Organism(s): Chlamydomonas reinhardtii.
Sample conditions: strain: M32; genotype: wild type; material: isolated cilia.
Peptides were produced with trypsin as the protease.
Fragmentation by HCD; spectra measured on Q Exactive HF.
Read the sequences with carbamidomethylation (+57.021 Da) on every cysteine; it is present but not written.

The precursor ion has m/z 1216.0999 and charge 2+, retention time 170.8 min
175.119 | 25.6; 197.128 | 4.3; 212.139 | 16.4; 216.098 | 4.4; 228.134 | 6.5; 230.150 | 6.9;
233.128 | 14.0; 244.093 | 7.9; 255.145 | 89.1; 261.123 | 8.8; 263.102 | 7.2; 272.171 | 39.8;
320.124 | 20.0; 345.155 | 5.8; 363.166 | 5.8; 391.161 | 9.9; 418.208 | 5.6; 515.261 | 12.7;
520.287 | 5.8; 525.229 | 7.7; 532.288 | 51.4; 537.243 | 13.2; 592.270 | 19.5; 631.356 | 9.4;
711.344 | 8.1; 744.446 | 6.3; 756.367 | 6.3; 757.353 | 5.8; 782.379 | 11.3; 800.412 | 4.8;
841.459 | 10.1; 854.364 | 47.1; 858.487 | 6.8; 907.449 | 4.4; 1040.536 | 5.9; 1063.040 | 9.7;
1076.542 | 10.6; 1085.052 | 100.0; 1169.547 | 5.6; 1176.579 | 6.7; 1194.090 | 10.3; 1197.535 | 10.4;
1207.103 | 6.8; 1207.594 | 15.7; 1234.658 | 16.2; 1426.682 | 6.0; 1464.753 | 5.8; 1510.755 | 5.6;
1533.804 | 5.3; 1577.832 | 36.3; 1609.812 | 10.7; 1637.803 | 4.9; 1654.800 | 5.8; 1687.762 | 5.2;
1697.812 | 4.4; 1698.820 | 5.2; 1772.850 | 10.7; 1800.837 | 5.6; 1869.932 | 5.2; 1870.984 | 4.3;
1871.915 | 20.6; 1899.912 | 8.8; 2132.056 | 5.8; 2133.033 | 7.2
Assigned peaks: -
Candidate sequences: unassigned